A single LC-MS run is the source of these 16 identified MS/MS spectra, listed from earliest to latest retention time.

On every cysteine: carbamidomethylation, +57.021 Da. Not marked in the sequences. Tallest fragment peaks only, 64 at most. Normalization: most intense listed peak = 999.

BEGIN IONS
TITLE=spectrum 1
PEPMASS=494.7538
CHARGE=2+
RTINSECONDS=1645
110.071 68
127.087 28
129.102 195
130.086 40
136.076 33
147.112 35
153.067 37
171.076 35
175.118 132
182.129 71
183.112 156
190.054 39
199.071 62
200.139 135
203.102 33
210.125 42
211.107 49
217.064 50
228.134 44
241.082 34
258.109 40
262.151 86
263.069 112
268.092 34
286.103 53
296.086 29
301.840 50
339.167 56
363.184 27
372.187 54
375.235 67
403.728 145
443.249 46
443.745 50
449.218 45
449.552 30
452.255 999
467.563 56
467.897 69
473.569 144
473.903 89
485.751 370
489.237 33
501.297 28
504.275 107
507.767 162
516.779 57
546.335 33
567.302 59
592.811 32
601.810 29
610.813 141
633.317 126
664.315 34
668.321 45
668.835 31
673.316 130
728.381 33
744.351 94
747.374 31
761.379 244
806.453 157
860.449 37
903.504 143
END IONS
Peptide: QVQEEISR
Certainty: confident, 99%
Precursor mass error: -5.5 ppm; Cleavages seen: 7 of 7; Source protein: Nucleoporin p58/p45 (Nup58, G3H8R9); Location: 255-262; Stretches of unproven order: none
Peak assignments: 175.118 y1, 200.139 a2, 210.125 b2-18, 211.107 b2-17, 228.134 b2, 262.151 y2, 339.167 b3-17, 372.187 y6-18^2, 375.235 y3, 485.751 prec-18^2, 504.275 y4, 633.317 y5, 744.351 y6-17, 761.379 y6, 860.449 y7

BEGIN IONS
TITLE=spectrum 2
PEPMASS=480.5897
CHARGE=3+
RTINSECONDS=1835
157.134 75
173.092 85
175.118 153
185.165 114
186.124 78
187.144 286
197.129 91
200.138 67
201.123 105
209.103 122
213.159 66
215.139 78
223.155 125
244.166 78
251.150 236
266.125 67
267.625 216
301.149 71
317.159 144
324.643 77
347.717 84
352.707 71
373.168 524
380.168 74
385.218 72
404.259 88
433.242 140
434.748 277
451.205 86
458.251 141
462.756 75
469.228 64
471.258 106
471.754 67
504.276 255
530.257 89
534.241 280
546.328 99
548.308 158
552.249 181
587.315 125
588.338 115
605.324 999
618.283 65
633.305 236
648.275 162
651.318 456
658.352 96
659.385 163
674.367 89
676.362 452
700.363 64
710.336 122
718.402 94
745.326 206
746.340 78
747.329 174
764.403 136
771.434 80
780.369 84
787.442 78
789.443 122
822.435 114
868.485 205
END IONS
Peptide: HQNATVLAGTSNVK
Certainty: confident, 99%
Precursor mass error: -3.9 ppm; Cleavages seen: 8 of 13; Source protein: Golgin subfamily A member 5 (Golga5, G3I1H4); Location: 72-85; Stretches of unproven order: H1-Q2, T10-K14
Peak assignments: 266.125 b2, 267.625 b5-18^2, 301.149 internal-SNV, 317.159 b6-18^2, 380.168 b3, 451.205 b4, 534.241 b5-18, 548.308 y5, 552.249 b5, 587.315 y6-18, 605.324 y6, 633.305 b6-18, 651.318 b6, 658.352 y7-18, 676.362 y7, 764.403 b7, 771.434 y8-18, 789.443 y8

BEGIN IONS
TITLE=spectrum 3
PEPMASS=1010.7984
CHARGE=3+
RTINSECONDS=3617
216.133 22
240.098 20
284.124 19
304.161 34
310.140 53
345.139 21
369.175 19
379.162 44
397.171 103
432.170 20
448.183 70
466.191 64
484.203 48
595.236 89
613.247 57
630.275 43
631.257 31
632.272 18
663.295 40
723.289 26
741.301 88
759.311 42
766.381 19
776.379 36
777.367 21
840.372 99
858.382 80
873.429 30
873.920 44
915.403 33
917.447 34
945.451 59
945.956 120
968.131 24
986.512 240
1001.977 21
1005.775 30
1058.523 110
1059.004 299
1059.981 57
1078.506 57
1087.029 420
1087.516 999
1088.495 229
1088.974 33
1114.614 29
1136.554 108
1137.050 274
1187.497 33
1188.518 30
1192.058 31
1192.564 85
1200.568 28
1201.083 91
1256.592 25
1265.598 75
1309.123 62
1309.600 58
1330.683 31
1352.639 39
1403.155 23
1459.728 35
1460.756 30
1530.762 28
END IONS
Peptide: EPTSSEQVGPEGSGSAAEESKPILTEEER
Certainty: confident, 99%
Precursor mass error: -7.1 ppm; Cleavages seen: 14 of 28; Stretches of unproven order: E1-E6, P10-E11, G12-S13, G14-A16, E19-S20, P22-I23, T25-E27, E28-R29
Peak assignments: 284.124 internal-GPE, 304.161 y2, 310.140 b3-18, 345.139 internal-SEQ, 397.171 b4-18, 432.170 internal-SSEQ, 484.203 b5-18, 613.247 b6-18, 630.275 internal-PTSSEQ, 631.257 b6, 663.295 y5, 741.301 b7-18, 759.311 b7, 776.379 y6, 840.372 b8-18, 858.382 b8, 873.429 y16^2, 915.403 b9, 945.451 y18^2, 945.956 y18^2 isotope, 986.512 y8, 1078.506 y21-17^2, 1087.029 y21^2, 1114.614 y9, 1136.554 y22^2, 1137.050 y22^2 isotope, 1192.058 y23-17^2, 1192.564 y23-17^2 isotope, 1200.568 y23^2, 1256.592 y24-17^2, 1330.683 y11, 1459.728 y12, 1530.762 y13

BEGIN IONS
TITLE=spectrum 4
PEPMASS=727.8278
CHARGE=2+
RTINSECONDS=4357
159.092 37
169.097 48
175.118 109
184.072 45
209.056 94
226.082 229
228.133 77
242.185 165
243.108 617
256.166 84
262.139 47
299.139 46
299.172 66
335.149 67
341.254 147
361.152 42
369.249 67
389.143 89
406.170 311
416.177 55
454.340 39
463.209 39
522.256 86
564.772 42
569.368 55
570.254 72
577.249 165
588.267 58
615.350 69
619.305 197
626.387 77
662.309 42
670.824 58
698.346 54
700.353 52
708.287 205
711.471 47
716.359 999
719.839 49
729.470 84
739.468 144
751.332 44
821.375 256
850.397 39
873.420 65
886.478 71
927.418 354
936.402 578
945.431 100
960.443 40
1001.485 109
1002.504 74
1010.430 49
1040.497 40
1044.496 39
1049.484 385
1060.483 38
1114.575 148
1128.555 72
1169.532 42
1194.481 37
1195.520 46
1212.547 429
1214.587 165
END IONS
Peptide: NQYIDLMNQCR
Certainty: confident, 99%
Precursor mass error: -2.2 ppm; Cleavages seen: 9 of 10; Source protein: Protein FAM91A1 isoform X7 (LOC103158860, A0A9J7GJ86); Location: 132-142; Stretches of unproven order: N1-Q2
Peak assignments: 175.118 y1, 226.082 b2-17, 243.108 b2, 335.149 y2, 389.143 b3-17, 406.170 b3, 463.209 y3, 577.249 y4, 708.287 y5, 821.375 y6, 936.402 y7, 1049.484 y8, 1195.520 y9-17, 1212.547 y9

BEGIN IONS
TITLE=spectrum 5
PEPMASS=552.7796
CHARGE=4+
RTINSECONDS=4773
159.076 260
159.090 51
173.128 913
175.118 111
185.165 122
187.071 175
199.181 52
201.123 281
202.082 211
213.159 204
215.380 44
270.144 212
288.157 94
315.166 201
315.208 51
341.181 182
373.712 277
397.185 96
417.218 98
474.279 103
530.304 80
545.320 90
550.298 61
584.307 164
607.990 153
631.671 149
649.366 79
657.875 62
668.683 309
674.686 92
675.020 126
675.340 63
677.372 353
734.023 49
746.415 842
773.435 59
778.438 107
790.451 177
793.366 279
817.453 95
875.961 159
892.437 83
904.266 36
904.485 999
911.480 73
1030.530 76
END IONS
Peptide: GEEAAGGDKLIHEQDLAWLR
Certainty: confident, 99%
Precursor mass error: -3.5 ppm; Cleavages seen: 10 of 19; Source protein: 2'-deoxynucleoside 5'-phosphate N-hydrolase 1 (Dnph1, G3HYT5); Location: 55-74; Stretches of unproven order: G1-E2, G6-I11, E13-Q14, D15-L16, W18-L19
Peak assignments: 159.076 a2, 159.090 imm. W, 175.118 y1, 187.071 b2, 474.279 y3, 545.320 y4, 584.307 y9^2, 607.990 y16^3, 631.671 y17^3, 674.686 y18^3, 675.020 y18^3 isotope, 773.435 y6, 875.961 y15^2, 911.480 y16^2, 1030.530 y8

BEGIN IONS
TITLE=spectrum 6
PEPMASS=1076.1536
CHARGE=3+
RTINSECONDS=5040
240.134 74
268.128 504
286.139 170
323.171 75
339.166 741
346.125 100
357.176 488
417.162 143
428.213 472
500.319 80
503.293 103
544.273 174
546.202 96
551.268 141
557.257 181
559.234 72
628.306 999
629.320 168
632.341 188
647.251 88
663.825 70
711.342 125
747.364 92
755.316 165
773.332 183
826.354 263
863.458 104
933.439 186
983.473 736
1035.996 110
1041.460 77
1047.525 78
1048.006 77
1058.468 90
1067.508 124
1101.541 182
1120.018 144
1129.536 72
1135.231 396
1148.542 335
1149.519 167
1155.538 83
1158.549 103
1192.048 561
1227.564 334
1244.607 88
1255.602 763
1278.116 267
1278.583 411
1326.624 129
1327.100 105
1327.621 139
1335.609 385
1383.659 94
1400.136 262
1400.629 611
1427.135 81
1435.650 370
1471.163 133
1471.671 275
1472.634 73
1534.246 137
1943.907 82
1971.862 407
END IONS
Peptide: [Acetyl]-AATAAEDTASGSGEPREEAGAPGPAWDESQLR
Certainty: confident, 99%
Precursor mass error: -1.8 ppm; Cleavages seen: 19 of 31; Source protein: Hypoxia-inducible factor 1-alpha inhibitor (A0A8C2MPU8); Location: 2-33; Stretches of unproven order: A1-T3, D7-T8, S12-G13, P15-A19, P24-A25, S29-R32
Peak assignments: 268.128 b3-18, 286.139 b3, 323.171 internal-APGP, 339.166 b4-18, 346.125 internal-EDT, 357.176 b4, 417.162 internal-AEDT, 428.213 b5, 503.293 y4, 551.268 y9^2, 557.257 b6, 628.306 y11^2, 632.341 y5, 663.825 y12^2, 747.364 y6, 755.316 b8-18, 773.332 b8, 826.354 b9-18, 933.439 y7, 983.473 y18^2, 1048.006 y19^2, 1067.508 y20-18^2, 1101.541 y9, 1120.018 y21^2, 1148.542 y22^2, 1158.549 y10, 1192.048 y23^2, 1227.564 y24^2, 1255.602 y11, 1326.624 y12, 1327.100 y26-17^2, 1327.621 y12 isotope, 1335.609 y26^2, 1383.659 y13, 1400.136 y27^2, 1400.629 y27^2 isotope, 1427.135 y28-17^2, 1435.650 y28^2, 1471.163 y29^2, 1471.671 y29^2 isotope, 1971.862 b21

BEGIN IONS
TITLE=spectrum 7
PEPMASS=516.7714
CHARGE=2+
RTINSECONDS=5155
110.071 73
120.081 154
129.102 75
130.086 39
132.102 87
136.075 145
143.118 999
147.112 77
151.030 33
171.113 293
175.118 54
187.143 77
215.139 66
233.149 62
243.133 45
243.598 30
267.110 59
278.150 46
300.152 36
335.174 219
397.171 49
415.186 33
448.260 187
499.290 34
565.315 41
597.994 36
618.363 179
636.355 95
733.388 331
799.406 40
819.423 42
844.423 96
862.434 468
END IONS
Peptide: GLEDGLLGMK
Certainty: confident, 99%
Precursor mass error: -3.8 ppm; Cleavages seen: 7 of 9; Stretches of unproven order: G1-L2, G5-L6
Peak assignments: 129.102 y1-18, 130.086 y1-17, 143.118 a2, 147.112 y1, 171.113 b2, 215.139 internal-LE-28, 243.133 internal-LE, 278.150 y2, 300.152 b3, 335.174 y3, 397.171 b4-18, 415.186 b4, 448.260 y4, 618.363 y6, 733.388 y7, 844.423 y8-18, 862.434 y8

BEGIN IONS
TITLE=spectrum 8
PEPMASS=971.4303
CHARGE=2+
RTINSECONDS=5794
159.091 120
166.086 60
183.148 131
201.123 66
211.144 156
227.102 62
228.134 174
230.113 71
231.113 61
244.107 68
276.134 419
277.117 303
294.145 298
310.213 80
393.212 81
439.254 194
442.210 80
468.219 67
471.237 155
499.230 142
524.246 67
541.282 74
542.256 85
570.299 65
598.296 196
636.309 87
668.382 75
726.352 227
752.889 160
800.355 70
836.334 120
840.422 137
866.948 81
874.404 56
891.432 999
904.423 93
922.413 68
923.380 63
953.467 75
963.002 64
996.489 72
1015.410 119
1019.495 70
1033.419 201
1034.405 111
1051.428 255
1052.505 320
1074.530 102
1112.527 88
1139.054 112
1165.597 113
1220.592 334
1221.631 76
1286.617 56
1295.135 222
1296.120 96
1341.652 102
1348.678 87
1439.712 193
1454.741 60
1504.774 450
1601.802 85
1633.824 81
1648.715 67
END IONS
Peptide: STGSSSSNQSQPGTGWVQF
Certainty: fairly confident, 90%
Precursor mass error: -2.1 ppm; Cleavages seen: 7 of 18; Stretches of unproven order: S1-Q9, P12-T14, G15-W16
Peak assignments: 159.091 imm. W, 166.086 y1, 276.134 y2-18, 277.117 y2-17, 294.145 y2, 393.212 y3, 471.237 internal-GWVQ, 499.230 internal-PGTGW, 598.296 internal-PGTGWV, 636.309 y5, 836.334 b9, 874.404 y8-17, 891.432 y8, 923.380 b10, 1019.495 y9, 1033.419 b11-18, 1034.405 b11-17, 1051.428 b11, 1648.715 b17

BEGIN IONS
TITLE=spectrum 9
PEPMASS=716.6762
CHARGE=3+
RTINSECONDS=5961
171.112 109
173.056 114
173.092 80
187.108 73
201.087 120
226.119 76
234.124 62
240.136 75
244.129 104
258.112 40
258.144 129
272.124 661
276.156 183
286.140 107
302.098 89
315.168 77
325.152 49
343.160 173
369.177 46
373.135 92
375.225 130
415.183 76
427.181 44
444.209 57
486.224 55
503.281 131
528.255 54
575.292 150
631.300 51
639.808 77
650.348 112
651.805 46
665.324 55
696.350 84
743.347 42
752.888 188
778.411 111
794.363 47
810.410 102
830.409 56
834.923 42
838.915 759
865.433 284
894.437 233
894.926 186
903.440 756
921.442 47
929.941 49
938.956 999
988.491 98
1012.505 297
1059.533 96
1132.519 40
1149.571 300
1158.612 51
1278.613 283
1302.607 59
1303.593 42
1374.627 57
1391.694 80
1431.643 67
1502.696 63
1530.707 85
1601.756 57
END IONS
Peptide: GDVAEGDLIEHFSQFGAVEK
Certainty: confident, 99%
Precursor mass error: -4.8 ppm; Cleavages seen: 16 of 19; Source protein: Heterogeneous nuclear ribonucleoprotein A0 (A0A8C2LJU2); Location: 107-126; Stretches of unproven order: G1-D2, G16-A17, E19-K20
Peak assignments: 171.112 internal-VA, 173.056 b2, 173.092 internal-AE-28, 201.087 internal-AE, 244.129 a3, 258.144 y2-18, 272.124 b3, 276.156 y2, 286.140 internal-DVA, 302.098 internal-EGD, 315.168 a4, 325.152 b4-18, 343.160 b4, 373.135 internal-AEGD, 375.225 y3, 415.183 internal-DVAE, 503.281 y5, 575.292 y10^2, 631.300 y11-17^2, 639.808 y11^2, 650.348 y6, 696.350 y12^2, 752.888 y13^2, 778.411 y7, 810.410 y14^2, 830.409 y15-17^2, 838.915 y15^2, 865.433 y8, 894.437 y16-18^2, 894.926 y16-17^2, 903.440 y16^2, 929.941 y17-18^2, 938.956 y17^2, 988.491 y18^2, 1012.505 y9, 1149.571 y10, 1278.613 y11, 1391.694 y12

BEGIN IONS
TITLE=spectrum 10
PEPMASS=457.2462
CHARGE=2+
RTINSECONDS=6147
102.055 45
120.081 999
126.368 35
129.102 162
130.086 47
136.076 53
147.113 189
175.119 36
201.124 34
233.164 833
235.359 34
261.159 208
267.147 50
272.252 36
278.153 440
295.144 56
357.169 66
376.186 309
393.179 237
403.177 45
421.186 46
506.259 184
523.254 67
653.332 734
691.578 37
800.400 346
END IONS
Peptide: LFFLDMK
Certainty: confident, 99%
Precursor mass error: -0.1 ppm; Cleavages seen: 6 of 6; Stretches of unproven order: none
Peak assignments: 120.081 imm. F, 129.102 y1-18, 130.086 y1-17, 147.113 y1, 233.164 a2, 261.159 b2, 267.147 internal-FF-28, 278.153 y2, 295.144 internal-FF, 376.186 internal-FLD, 393.179 y3, 506.259 y4, 523.254 internal-FFLD, 653.332 y5, 800.400 y6

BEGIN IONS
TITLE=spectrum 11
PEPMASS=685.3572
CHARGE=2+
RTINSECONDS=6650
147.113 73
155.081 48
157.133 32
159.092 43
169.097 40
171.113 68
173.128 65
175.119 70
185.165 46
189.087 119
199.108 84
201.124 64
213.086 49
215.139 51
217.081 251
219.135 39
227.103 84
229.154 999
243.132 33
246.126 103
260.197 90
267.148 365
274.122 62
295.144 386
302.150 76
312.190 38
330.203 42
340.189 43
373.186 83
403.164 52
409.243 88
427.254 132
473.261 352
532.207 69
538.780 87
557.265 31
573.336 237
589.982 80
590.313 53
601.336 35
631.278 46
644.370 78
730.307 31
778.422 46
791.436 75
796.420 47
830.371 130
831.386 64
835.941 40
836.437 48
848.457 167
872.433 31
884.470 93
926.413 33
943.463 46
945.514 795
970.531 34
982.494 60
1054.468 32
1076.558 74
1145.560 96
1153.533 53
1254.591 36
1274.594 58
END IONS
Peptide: CLEEVQALPTPL
Certainty: fairly confident, 90%
Precursor mass error: +2.9 ppm; Cleavages seen: 8 of 11; Source protein: H/ACA ribonucleoprotein complex subunit 2 (Nhp2, G3H2E1); Location: 142-153; Stretches of unproven order: C1-L2, Q6-A7, P11-L12
Peak assignments: 229.154 y2, 246.126 a2, 274.122 b2, 312.190 y3-18, 330.203 y3, 403.164 b3, 409.243 y4-18, 427.254 y4, 532.207 b4, 631.278 b5, 830.371 b7, 943.463 b8

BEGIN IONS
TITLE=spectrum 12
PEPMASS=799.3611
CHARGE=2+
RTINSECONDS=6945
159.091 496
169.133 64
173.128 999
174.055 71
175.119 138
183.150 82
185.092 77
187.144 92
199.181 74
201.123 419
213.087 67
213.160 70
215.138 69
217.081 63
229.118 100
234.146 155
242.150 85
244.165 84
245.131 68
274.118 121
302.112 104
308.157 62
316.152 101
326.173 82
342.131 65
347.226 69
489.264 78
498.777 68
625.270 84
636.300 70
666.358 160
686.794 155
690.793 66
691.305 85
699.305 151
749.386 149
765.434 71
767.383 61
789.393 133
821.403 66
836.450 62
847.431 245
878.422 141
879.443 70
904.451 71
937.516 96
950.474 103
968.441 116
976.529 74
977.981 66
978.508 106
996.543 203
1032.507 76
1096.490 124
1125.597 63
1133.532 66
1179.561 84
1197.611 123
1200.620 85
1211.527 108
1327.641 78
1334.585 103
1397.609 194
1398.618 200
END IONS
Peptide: SLDWQM[Oxidation]DMDLLSK
Certainty: fairly confident, 95%
Precursor mass error: -5.5 ppm; Cleavages seen: 7 of 12; Source protein: 26S proteasome non-ATPase regulatory subunit 6 (Psmd6, G3HIS0); Location: 60-72; Stretches of unproven order: S1-L2, D7-L10, S12-K13
Peak assignments: 159.091 imm. W, 173.128 a2, 201.123 b2, 234.146 y2, 316.152 b3, 347.226 y3, 690.793 y11-17^2, 699.305 y11^2, 821.403 y7, 968.441 y8, 1032.507 y9-64, 1096.490 y9, 1397.609 y11, 1398.618 y11 isotope

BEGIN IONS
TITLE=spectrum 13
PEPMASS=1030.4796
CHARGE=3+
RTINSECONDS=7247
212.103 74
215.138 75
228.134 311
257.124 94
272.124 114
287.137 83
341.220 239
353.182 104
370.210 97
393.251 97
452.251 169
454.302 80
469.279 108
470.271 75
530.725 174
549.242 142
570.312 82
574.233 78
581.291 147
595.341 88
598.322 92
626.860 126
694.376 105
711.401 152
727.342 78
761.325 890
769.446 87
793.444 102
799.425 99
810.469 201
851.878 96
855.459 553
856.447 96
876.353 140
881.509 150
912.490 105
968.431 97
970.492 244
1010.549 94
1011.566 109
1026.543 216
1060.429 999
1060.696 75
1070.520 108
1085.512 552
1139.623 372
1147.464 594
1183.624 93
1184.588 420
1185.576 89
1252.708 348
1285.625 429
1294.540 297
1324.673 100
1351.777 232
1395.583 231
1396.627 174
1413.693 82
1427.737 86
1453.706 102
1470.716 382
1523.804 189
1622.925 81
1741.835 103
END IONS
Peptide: QQLVELVAEQADLEQTFSPSDPDCVDR
Certainty: confident, 99%
Precursor mass error: -4.1 ppm; Cleavages seen: 16 of 26; Stretches of unproven order: Q10-D12, L13-Q15, P19-S20, P22-D23, C24-R27
Peak assignments: 257.124 b2, 272.124 internal-SPS, 341.220 internal-QLV, 353.182 b3-17, 370.210 b3, 452.251 b4-17, 469.279 b4, 530.725 y9^2, 549.242 y4, 574.233 y10^2, 581.291 b5-17, 598.322 b5, 694.376 b6-17, 711.401 b6, 761.325 y6, 793.444 b7-17, 810.469 b7, 876.353 y7, 881.509 b8, 1010.549 b9, 1060.429 y9, 1147.464 y10, 1294.540 y11, 1324.673 b12, 1395.583 y12

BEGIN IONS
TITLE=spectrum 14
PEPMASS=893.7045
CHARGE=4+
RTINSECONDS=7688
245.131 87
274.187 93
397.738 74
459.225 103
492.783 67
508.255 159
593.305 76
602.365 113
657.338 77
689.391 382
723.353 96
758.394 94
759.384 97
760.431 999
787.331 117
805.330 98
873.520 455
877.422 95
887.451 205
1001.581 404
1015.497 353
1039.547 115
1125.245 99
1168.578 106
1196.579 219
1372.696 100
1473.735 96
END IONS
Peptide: LLKEDSSNQPVFDWIEANLNEQQIASNTLVR
Certainty: fairly confident, 90%
Precursor mass error: -1.8 ppm; Cleavages seen: 10 of 30; Stretches of unproven order: L1-N8, P10-D13, W14-L19, N20-Q22, N27-L29, V30-R31
Peak assignments: 274.187 y2, 459.225 internal-PVFD, 492.783 y9-17^2, 508.255 b9^2, 602.365 y5, 689.391 y6, 760.431 y7, 873.520 y8, 887.451 b8, 1001.581 y9, 1015.497 b9, 1372.696 y12, 1473.735 b13

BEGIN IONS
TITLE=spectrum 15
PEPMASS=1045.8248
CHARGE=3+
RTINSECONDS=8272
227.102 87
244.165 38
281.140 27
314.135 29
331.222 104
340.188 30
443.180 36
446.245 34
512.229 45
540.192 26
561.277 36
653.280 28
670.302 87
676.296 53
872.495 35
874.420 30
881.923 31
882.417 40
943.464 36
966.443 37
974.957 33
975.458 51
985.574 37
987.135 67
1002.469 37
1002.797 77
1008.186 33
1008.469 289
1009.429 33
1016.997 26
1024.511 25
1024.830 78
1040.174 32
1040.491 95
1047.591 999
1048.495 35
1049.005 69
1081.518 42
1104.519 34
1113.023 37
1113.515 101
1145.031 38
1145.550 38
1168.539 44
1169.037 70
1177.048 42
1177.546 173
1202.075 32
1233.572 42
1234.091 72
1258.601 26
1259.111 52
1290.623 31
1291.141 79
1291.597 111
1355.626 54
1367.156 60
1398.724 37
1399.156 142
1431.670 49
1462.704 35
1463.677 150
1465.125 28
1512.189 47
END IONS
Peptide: LPESENLQEFWANLIGGVDM[Oxidation]VTDDDRR
Certainty: confident, 99%
Precursor mass error: -2.8 ppm; Cleavages seen: 13 of 26; Stretches of unproven order: L1-E3, S4-E5, A12-D19, M20-T22
Peak assignments: 281.140 y4^2, 314.135 internal-PES, 331.222 y2, 340.188 b3, 443.180 internal-PESE, 446.245 y3, 512.229 y8^2, 561.277 y4, 653.280 b6-17, 670.302 b6, 676.296 y5, 881.923 y16^2, 882.417 y16^2 isotope, 966.443 y17-17^2, 974.957 y17^2, 975.458 y17^2 isotope, 1040.491 b9, 1048.495 y18^2, 1049.005 y18^2 isotope, 1104.519 y19-17^2, 1113.023 y19^2, 1168.539 y20-17^2, 1169.037 y20-17^2 isotope, 1177.048 y20^2, 1233.572 y21^2, 1290.623 y22^2, 1355.626 b11-18

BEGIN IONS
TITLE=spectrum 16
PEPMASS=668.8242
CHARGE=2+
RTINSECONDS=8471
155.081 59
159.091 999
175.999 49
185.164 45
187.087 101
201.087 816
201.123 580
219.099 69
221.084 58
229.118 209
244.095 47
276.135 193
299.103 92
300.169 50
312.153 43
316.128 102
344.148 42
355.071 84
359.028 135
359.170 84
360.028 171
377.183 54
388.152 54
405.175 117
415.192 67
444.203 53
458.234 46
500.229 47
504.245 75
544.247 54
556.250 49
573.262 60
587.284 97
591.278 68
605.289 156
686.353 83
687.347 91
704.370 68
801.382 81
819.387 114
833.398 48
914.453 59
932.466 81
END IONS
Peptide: M[Oxidation]KELREEEEK
Certainty: fairly confident, 90%
Precursor mass error: -0.1 ppm; Cleavages seen: 4 of 9; Source protein: Zinc finger matrin-type protein 2 (Zmat2, G3I598); Location: 146-155; Stretches of unproven order: M1-K2, R5-E7, E8-K10
Peak assignments: 276.135 b2, 377.183 a3, 388.152 b3-17, 405.175 b3, 801.382 y6-18, 819.387 y6, 914.453 b7-18, 932.466 b7

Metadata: The sample analysed here came from Cricetulus griseus. Cells were lysed in RIPA buffer with sonication, then digested with trypsin by semi-automated SP3. Peptides were separated by nano C18 reversed-phase LC with a 150 min gradient and analysed by Orbitrap DDA (top 20 HCD) in positive mode. Experimental condition: strain: CHO-K1 (monoclonal antibody producing); material: cells; medium: SFM-II; treatment: 37 °C (no shift). Proteins were digested with trypsin. Which instrument and fragmentation? Orbitrap Eclipse and HCD.